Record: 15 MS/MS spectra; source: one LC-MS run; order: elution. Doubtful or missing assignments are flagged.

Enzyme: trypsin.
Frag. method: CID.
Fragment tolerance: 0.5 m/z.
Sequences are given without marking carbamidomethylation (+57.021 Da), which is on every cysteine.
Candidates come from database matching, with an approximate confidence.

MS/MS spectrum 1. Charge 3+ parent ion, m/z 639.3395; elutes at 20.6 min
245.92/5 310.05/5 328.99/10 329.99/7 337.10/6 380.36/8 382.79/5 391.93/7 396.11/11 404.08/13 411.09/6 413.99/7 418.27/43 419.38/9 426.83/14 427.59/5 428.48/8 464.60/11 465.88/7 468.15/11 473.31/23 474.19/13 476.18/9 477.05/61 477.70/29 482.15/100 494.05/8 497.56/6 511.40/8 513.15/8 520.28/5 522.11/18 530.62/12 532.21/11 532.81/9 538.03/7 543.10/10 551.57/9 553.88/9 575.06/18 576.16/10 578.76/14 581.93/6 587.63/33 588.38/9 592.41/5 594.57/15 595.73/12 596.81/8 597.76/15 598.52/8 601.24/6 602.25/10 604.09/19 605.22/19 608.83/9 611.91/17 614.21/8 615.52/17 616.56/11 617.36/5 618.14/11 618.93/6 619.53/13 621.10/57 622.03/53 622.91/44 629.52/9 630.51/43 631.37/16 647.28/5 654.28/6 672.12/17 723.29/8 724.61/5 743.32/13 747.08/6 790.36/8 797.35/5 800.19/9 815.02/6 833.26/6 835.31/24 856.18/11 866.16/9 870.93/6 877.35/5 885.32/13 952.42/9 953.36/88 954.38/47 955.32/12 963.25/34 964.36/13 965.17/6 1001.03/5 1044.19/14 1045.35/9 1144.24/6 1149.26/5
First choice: KGQHAAEIQPLAQ[Deamidated]SHATK
ID confidence: confident, 98%
Next best: nothing close
Monoisotopic mass: 1914.9912 Da
Explained peaks: 543.10 = y5; 672.12 = y6; 743.32 = y7; 856.18 = y8; 953.36 = y9; 477.05 = y9 2+; 597.76 = y11 2+; 522.11 = b5; 835.31 = b8; 418.27 = b8 2+; 963.25 = b9; 482.15 = b9 2+; 530.62 = b10 2+; 587.63 = b11 2+; 473.31 = b9-H2O 2+; 790.36 = b15-H2O 2+; 885.32 = b17 2+ or y17-H2O 2+; 954.38 = y9 13C; 964.36 = b9 13C

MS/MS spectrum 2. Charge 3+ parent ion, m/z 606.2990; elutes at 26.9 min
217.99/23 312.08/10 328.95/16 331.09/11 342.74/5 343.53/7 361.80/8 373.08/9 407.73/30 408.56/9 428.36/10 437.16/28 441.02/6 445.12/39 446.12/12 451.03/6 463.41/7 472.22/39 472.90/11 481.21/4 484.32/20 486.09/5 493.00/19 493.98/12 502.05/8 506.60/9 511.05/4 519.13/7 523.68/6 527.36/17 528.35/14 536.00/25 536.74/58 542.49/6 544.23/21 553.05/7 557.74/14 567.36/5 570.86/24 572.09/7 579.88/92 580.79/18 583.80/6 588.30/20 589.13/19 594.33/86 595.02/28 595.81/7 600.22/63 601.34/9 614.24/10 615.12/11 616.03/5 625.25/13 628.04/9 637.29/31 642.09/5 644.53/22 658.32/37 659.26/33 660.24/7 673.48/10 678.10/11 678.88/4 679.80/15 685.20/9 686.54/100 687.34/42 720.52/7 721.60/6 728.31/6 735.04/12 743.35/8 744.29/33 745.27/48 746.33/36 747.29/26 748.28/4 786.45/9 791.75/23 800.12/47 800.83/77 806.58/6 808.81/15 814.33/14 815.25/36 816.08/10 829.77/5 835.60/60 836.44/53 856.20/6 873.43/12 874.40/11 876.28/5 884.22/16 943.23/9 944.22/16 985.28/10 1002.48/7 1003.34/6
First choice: RQAEEAEEQSNVNLAK isolated at M+1
ID confidence: fairly confident, 90%
Next best: nothing close
Monoisotopic mass: 1814.8759 Da
Explained peaks: 217.99 = y2; 331.09 = y3; 445.12 = y4; 544.23 = y5; 658.32 = y6; 745.27 = y7; 873.43 = y8; 437.16 = y8 2+; 1002.48 = y9; 614.24 = b5; 685.20 = b6; 814.33 = b7; 407.73 = b7 2+; 943.23 = b8; 472.22 = b8 2+; 579.88 = b10 2+; 686.54 = b12 2+; 743.35 = b13 2+; 800.12 = b14 2+; 835.60 = b15 2+; 728.31 = y7-NH3; 600.22 = precursor-H2O 3+; 446.12 = y4 13C

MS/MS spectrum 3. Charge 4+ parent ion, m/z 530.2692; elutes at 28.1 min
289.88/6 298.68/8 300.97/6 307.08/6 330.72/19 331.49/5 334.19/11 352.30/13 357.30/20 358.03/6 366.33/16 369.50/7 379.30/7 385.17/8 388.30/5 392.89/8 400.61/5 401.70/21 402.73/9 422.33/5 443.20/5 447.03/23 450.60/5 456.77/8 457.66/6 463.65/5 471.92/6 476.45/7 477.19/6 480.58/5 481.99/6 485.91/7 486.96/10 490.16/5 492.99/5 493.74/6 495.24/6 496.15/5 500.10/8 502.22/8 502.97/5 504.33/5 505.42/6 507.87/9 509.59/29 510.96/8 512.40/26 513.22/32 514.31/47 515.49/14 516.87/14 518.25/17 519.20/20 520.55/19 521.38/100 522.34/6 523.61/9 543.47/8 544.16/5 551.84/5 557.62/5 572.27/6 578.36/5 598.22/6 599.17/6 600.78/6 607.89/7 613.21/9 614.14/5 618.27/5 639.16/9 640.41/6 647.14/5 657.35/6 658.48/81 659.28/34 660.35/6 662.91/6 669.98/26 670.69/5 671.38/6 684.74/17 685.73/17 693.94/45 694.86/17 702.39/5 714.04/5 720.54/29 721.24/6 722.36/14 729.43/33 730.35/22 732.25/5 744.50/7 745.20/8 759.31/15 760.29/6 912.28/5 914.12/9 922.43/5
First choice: IRDQM[Oxidation]AATEQDKTPLQQK isolated at M+1
ID confidence: fairly confident, 85%
Next best: anything else, doubtful, 15%
Monoisotopic mass: 2116.0583 Da
Explained peaks: 613.21 = y5; 658.48 = y11 2+; 693.94 = y12 2+; 729.43 = y13 2+; 385.17 = b3; 513.22 = b4; 330.72 = b5 2+; 366.33 = b6 2+; 401.70 = b7 2+; 516.87 = b9 2+; 507.87 = b9-H2O 2+; 614.14 = y5 13C

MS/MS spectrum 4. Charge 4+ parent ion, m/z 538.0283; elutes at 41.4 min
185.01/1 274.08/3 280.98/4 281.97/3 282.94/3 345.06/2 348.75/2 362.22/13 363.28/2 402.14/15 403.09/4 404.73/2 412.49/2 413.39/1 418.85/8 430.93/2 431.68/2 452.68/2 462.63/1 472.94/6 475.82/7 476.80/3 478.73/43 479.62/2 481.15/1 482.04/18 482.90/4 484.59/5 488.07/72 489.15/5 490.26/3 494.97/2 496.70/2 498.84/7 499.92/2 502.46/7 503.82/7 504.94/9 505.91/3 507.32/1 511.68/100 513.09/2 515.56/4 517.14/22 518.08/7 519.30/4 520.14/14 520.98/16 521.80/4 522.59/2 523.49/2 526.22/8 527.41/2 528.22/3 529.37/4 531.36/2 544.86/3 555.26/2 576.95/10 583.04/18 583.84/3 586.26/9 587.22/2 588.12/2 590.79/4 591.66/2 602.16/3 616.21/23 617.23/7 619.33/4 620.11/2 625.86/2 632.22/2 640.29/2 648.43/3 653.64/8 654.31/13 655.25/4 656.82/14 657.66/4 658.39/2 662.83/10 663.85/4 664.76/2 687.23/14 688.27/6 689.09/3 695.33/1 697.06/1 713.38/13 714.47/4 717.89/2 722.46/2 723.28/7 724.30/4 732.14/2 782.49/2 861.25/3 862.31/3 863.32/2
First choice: RINMAHLCIAGSHAVN[Deamidated]GVAR isolated at M+1
ID confidence: fairly confident, 90%
Next best: nothing close
Monoisotopic mass: 2147.0840 Da
Explained peaks: 402.14 = y4; 517.14 = y5; 616.21 = y6; 687.23 = y7; 520.14 = y11 2+; 576.95 = y12 2+; 656.82 = y13 2+; 713.38 = y14 2+; 586.26 = b5; 723.28 = b6; 362.22 = b6 2+; 418.85 = b7 2+; 590.79 = b10 2+; 662.83 = b12 2+; 488.07 = b13 3+; 653.64 = b12-H2O 2+; 583.04 = b16 3+ or y17-H2O 3+; 403.09 = y4 13C; 518.08 = y5 13C; 587.22 = b5 13C; 617.23 = y6 13C; 688.27 = y7 13C; 724.30 = b6 13C

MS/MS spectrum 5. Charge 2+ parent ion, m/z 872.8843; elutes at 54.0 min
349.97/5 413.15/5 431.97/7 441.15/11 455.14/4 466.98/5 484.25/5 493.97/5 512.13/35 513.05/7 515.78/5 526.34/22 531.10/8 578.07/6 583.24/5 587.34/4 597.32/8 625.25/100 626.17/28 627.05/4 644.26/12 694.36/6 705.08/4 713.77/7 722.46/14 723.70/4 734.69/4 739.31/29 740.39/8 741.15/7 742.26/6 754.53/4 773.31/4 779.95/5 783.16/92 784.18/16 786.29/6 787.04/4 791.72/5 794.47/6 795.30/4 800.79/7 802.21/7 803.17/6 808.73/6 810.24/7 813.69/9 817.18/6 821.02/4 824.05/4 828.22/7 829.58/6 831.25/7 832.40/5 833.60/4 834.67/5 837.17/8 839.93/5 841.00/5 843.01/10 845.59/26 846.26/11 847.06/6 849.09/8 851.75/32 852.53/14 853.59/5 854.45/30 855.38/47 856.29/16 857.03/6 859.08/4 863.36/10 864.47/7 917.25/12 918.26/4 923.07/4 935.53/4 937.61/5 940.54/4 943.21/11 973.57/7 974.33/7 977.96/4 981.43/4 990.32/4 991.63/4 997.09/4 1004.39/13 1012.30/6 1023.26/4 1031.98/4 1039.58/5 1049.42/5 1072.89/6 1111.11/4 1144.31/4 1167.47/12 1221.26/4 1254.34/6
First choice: ADN[Deamidated]FEYSDPVDGSISK
ID confidence: leaning, 75%
Next best: anything else, doubtful, 25%
Explained peaks: 917.25 = y9; 1004.39 = y10; 1167.47 = y11; 722.46 = y13 2+; 578.07 = b5; 828.22 = b7; 943.21 = b8; 1254.34 = b11; 431.97 = b4-NH3; 810.24 = b7-H2O; 1023.26 = b9-NH3; 918.26 = y9 13C

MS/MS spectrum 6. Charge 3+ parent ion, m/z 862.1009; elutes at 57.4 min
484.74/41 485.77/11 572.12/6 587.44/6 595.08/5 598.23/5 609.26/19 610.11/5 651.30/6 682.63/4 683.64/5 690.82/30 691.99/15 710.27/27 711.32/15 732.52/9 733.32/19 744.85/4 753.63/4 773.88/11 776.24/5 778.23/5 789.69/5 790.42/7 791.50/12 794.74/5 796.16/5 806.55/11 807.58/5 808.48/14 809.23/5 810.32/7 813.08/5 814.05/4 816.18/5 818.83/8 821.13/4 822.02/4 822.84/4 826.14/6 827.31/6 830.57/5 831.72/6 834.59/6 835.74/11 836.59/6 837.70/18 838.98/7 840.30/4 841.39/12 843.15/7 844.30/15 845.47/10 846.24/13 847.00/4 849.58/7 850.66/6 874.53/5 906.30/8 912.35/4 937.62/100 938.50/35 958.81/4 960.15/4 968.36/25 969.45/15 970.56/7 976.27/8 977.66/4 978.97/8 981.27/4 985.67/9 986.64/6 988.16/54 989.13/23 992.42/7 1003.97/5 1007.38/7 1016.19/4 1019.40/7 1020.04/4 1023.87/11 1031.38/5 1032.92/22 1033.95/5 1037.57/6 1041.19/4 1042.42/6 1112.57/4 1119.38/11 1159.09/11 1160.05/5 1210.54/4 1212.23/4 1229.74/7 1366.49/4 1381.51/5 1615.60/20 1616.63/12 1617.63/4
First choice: DSPPLVTPPQSPPSSQPPAMTQAPR isolated at M+1
ID confidence: leaning, 80%
Next best: anything else, doubtful, 20%
Explained peaks: 572.12 = y5; 968.36 = y9; 484.74 = y9 2+; 733.32 = y14 2+; 776.24 = y15 2+; 840.30 = y16 2+; 937.62 = y18 2+; 988.16 = y19 2+; 1037.57 = y20 2+; 609.26 = b6; 710.27 = b7; 1119.38 = b11; 1615.60 = b16; 808.48 = b16 2+; 610.11 = b6 13C; 711.32 = b7 13C; 969.45 = y9 13C; 1616.63 = b16 13C

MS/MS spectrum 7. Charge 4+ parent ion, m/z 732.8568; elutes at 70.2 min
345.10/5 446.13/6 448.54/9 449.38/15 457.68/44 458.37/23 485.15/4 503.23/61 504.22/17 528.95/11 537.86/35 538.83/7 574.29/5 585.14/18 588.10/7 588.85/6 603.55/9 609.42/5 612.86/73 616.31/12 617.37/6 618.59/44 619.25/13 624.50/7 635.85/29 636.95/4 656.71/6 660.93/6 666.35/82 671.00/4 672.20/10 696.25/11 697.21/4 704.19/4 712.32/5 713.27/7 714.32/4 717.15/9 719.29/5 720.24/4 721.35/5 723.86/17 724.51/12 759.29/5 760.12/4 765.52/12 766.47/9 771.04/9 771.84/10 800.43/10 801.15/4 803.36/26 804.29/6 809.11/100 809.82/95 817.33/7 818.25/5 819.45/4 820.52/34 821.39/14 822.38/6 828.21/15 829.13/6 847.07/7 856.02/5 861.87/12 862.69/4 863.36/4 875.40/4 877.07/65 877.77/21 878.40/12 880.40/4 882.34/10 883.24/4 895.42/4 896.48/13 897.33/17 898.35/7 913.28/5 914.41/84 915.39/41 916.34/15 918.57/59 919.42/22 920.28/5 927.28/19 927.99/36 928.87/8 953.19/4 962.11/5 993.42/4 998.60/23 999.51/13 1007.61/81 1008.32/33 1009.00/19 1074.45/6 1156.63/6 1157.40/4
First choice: AGHPFMWN[Deamidated]QHLGYVLTCPSNLGTGLR isolated at M+1
ID confidence: leaning, 75%
Next best: AGHPFMWNQ[Deamidated]HLGYVLTCPSNLGTGLR isolated at M+1, doubtful, 15%
Explained peaks for the leading candidate: 446.13 = y4; 503.23 = y5; 616.31 = y6; 817.33 = y8; 914.41 = y9; 457.68 = y9 2+; 1074.45 = y10; 537.86 = y10 2+; 771.04 = b13 2+; 820.52 = b14 2+; 877.07 = b15 2+; 585.14 = b15 3+; 1007.61 = b17 2+; 672.20 = b17 3+; 1156.63 = b20 2+; 809.11 = b21 3+; 828.21 = b22 3+; 861.87 = b23 3+; 800.43 = y8-NH3; 896.48 = y9-H2O; 998.60 = b17-H2O 2+; 918.57 = b25 3+ or b16-H2O 2+; 504.22 = y5 13C; 617.37 = y6 13C; 818.25 = y8 13C; 915.39 = y9 13C

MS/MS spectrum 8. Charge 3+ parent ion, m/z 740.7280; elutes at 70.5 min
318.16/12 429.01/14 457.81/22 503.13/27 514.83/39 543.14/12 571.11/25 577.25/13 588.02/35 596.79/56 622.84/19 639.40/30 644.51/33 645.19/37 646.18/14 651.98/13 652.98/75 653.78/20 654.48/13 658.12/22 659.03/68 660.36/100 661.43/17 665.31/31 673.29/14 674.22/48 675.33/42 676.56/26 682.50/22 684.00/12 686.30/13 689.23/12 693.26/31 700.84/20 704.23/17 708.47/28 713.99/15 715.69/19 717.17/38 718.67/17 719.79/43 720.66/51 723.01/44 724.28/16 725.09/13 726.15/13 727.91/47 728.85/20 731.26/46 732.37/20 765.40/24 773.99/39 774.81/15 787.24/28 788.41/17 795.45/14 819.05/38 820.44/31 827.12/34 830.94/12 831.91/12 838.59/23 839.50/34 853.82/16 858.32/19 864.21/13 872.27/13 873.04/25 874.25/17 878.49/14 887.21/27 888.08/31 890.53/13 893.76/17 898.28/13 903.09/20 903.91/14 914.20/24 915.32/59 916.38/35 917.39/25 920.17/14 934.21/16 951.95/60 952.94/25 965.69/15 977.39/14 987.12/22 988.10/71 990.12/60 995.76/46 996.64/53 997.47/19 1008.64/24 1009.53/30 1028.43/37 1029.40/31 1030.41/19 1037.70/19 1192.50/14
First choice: GHLDNISNN[Deamidated]LLIGAINIENGK
ID confidence: doubtful, 35%
Next best: GHLDNISN[Deamidated]NLLIGAINIENGK, doubtful, 30%; GHLDN[Deamidated]ISNNLLIGAINIENGK, doubtful, 25%
The doubt is over which residue is modified.
Explained peaks for the leading candidate: 318.16 = y3; 674.22 = y6; 787.24 = y7; 858.32 = y8; 915.32 = y9; 1028.43 = y10; 514.83 = y10 2+; 1192.50 = b11; 596.79 = b11 2+; 717.17 = b14 2+; 773.99 = b15 2+; 830.94 = b16 2+; 951.95 = b18 2+; 1037.70 = b20 2+; 788.41 = y7 13C; 916.38 = y9 13C

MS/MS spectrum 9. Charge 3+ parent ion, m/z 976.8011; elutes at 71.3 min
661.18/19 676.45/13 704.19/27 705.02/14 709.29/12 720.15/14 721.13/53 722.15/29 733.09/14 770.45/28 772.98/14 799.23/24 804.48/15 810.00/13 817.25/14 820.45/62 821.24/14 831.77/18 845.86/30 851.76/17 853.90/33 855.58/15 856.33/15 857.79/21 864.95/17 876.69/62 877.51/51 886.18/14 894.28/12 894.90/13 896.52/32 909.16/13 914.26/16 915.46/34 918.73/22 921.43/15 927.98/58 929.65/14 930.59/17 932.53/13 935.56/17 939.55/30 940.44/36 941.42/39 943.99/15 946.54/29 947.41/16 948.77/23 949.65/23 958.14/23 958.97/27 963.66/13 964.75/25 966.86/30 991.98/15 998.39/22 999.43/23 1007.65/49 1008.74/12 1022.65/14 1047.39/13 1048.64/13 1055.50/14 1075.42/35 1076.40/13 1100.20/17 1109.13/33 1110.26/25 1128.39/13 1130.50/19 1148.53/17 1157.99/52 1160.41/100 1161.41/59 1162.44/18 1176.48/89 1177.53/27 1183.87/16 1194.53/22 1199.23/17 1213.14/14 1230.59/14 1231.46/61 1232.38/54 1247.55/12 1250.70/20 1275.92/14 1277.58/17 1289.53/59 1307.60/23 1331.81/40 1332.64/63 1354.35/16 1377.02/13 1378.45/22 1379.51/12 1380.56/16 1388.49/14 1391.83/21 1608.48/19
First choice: AGHPFMWNEHLGYVLTCPSN[Deamidated]LGTGLR
ID confidence: tentative, 40%
Next best: anything else, tentative, 60%
Explained peaks: 915.46 = y9; 1075.42 = y10; 1176.48 = y11; 1289.53 = y12; 1332.64 = y23 2+; 941.42 = b8; 820.45 = b14 2+; 876.69 = b15 2+; 1007.65 = b17 2+; 1076.40 = y10 13C; 1177.53 = y11 13C

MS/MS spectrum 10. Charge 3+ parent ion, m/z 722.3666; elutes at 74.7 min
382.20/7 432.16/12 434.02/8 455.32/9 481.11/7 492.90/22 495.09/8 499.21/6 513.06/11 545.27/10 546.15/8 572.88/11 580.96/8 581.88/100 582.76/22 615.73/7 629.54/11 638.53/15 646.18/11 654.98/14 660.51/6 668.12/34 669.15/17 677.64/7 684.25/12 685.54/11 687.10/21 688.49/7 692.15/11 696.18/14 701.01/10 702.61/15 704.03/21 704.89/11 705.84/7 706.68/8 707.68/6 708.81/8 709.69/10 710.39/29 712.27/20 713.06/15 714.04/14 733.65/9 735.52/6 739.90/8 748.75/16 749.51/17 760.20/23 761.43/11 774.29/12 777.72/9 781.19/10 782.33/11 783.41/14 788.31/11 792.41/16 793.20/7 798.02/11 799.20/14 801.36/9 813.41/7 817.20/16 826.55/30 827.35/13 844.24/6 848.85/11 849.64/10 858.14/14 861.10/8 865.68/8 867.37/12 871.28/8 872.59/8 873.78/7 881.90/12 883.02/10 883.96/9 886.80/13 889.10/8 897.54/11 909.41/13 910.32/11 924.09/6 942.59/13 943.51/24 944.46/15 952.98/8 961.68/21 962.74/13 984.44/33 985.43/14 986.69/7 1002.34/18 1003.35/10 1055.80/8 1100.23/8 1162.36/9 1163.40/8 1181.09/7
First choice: DGQVISTSTLPGVQISFSDGR isolated at M+1
ID confidence: fairly confident, 90%
Next best: nothing close
Monoisotopic mass: 2163.0808 Da
Explained peaks: 434.02 = y4; 668.12 = y6; 781.19 = y7; 909.41 = y8; 581.88 = y11 2+; 638.53 = y12 2+; 826.55 = y16 2+; 788.31 = b8; 792.41 = b16 2+; 382.20 = b4-H2O; 984.44 = b10-H2O; 669.15 = y6 13C; 985.43 = b10-H2O 13C

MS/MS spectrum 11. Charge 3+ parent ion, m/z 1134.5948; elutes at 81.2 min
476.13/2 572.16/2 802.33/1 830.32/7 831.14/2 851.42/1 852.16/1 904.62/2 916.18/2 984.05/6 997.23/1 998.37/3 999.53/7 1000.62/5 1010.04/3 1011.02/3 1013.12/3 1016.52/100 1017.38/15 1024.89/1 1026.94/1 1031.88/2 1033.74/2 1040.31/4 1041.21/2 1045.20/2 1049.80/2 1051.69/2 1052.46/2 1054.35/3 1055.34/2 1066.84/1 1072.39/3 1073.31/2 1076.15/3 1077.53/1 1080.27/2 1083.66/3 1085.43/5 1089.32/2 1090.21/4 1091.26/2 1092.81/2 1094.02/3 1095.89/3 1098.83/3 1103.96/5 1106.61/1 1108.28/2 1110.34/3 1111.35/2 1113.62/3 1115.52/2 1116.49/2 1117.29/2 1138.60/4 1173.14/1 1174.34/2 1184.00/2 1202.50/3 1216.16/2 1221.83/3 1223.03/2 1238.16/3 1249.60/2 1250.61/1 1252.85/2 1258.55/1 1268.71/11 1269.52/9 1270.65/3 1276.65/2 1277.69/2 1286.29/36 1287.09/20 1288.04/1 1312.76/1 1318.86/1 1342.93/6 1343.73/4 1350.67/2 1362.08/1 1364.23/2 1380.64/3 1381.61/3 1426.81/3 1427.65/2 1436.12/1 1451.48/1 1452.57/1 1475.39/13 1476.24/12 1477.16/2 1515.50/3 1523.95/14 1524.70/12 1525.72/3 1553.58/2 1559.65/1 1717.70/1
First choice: GPEAPPPALPAGAPPPCTAVTSDHLNSLLGN[Deamidated]ILR
ID confidence: tentative, 45%
Next best: GPEAPPPALPAGAPPPCTAVTSDHLN[Deamidated]SLLGNILR, doubtful, 30%; GPEAPPPALPAGAPPPCTAVTSDHLNSLLGNILR isolated at M+1, doubtful, 15%
Explained peaks for the leading candidate: 1113.62 = y10; 1090.21 = y20 2+; 1138.60 = y21 2+; 1202.50 = y23 2+; 1238.16 = y24 2+; 1286.29 = y25 2+; 1475.39 = y29 2+; 1523.95 = y30 2+; 1016.52 = y30 3+; 830.32 = b9; 998.37 = b11; 1010.04 = b22-H2O 2+; 831.14 = b9 13C

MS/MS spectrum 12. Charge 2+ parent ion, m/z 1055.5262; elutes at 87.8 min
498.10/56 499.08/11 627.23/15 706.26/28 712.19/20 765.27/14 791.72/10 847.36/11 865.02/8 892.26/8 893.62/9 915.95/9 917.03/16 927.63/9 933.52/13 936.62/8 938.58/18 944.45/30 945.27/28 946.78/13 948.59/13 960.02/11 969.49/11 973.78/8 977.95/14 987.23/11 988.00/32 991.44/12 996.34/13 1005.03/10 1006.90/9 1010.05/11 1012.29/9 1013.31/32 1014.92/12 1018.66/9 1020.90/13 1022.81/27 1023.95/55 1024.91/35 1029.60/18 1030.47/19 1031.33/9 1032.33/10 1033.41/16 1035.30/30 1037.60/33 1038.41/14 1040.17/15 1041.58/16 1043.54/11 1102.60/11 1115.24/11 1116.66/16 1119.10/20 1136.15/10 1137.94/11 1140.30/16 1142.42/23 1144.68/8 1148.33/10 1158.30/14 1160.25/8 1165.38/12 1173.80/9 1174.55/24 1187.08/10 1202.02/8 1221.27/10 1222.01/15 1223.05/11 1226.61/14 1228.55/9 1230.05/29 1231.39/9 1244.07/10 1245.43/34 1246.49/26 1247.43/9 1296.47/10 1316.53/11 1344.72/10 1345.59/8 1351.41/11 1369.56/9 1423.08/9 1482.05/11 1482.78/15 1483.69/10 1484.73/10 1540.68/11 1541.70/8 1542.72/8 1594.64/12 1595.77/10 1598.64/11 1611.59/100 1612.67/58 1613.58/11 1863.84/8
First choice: YM[Oxidation]NSGPVVAMVWEGLNVVK isolated at M+1
ID confidence: doubtful, 25%
Next best: anything else, leaning, 75%
Explained peaks: 944.45 = y8; 1043.54 = y9; 1174.55 = y10; 1245.43 = y11; 1344.72 = y12; 1540.68 = y14; 765.27 = b7; 1165.38 = b11; 1351.41 = b12; 1863.84 = b17; 1228.55 = y11-NH3; 847.36 = b8-NH3; 1246.49 = y11 13C; 1345.59 = y12 13C; 1541.70 = y14 13C

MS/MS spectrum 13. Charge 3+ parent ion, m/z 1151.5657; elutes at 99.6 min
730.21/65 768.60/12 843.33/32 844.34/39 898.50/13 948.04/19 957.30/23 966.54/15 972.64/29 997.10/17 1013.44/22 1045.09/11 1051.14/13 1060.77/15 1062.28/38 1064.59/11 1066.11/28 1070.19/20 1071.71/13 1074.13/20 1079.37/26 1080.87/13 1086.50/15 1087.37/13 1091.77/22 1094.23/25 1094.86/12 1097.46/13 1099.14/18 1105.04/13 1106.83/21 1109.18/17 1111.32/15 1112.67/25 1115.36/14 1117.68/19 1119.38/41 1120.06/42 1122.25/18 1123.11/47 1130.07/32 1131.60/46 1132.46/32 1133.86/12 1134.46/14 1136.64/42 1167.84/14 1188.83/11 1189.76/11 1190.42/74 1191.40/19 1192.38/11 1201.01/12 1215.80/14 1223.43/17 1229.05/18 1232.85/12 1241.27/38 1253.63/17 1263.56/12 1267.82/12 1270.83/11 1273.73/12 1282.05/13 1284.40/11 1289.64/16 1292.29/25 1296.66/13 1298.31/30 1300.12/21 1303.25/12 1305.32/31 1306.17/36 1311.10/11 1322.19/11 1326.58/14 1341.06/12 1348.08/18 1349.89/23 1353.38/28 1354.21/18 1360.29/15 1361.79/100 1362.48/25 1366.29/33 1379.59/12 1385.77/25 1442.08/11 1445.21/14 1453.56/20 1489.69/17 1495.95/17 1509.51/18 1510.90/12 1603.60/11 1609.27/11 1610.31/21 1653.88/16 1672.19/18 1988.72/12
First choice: SAIRDNNPVVM[Oxidation]LENELMYGVAFELPAEAQSK isolated at M+1
ID confidence: tentative, 50%
Next best: SAIRDN[Deamidated]NPVVM[Oxidation]LENELMYGVAFELPAEAQSK, doubtful, 10%; SAIRDNN[Deamidated]PVVM[Oxidation]LENELMYGVAFELPAEAQSK, doubtful, 10%; SAIRDNN[Deamidated]PVVMLENELM[Oxidation]YGVAFELPAEAQSK, doubtful, 5%; anything else, doubtful, 25%
Explained peaks for the leading candidate: 730.21 = y7; 843.33 = y8; 1119.38 = y10; 1190.42 = y11; 1289.64 = y12; 1509.51 = y14; 1120.06 = y20 2+; 1341.06 = y24 2+; 1326.58 = b12; 1131.60 = b20 2+; 1305.32 = b23 2+; 1361.79 = b24 2+; 1191.40 = y11 13C

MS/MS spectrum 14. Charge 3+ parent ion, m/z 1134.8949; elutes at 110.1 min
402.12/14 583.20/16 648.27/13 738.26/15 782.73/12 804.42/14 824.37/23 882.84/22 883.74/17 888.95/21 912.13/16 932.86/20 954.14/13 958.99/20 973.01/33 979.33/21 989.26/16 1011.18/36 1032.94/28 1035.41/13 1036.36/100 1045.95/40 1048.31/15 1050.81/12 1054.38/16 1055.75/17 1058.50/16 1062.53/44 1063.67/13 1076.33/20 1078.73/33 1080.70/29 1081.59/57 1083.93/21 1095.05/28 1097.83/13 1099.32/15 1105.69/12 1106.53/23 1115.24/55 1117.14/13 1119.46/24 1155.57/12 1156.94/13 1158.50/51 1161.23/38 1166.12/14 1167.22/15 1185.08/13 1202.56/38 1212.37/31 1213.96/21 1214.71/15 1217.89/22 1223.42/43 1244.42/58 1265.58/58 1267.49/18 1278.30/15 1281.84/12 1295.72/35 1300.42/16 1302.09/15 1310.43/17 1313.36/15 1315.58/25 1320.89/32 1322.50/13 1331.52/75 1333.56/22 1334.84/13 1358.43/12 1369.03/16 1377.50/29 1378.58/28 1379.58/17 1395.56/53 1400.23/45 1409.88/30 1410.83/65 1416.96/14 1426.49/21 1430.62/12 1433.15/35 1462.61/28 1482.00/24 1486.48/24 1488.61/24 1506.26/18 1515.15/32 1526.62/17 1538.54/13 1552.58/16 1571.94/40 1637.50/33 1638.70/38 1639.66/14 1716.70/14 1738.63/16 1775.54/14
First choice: GGEEPLPEGLFWLLVTGQM[Oxidation]PTEEQVSWLSR isolated at M+1
ID confidence: tentative, 40%
Next best: GGEEPLPEGLFWLLVTGQ[Deamidated]M[Oxidation]PTEEQVSWLSR, doubtful, 25%; anything else, doubtful, 35%
The 1 Da shift has two readings: isotope or deamidation.
Explained peaks for the leading candidate: 648.27 = y5; 1331.52 = y11; 882.84 = y15 2+; 932.86 = y16 2+; 989.26 = y17 2+; 1045.95 = y18 2+; 1212.37 = y20 2+; 1515.15 = y26 2+; 583.20 = b6; 979.33 = b10; 1036.36 = b19 2+

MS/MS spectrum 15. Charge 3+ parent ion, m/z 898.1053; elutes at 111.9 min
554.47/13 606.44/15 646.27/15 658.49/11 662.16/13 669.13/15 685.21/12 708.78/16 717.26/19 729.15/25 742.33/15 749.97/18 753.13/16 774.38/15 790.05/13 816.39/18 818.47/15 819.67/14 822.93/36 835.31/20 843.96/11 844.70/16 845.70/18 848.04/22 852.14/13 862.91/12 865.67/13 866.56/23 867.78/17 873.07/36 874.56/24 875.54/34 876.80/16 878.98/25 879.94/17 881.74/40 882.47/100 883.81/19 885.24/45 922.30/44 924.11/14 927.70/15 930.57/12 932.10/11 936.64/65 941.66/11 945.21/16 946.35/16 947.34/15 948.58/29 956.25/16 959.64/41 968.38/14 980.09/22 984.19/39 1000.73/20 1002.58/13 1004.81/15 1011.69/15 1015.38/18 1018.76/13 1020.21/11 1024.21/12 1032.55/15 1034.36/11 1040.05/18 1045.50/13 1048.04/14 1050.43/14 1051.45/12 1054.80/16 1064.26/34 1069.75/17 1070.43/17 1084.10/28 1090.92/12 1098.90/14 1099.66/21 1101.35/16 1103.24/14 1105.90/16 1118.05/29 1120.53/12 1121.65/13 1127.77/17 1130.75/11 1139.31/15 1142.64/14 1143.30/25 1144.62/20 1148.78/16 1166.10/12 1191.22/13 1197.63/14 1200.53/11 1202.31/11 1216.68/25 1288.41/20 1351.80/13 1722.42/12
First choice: unassigned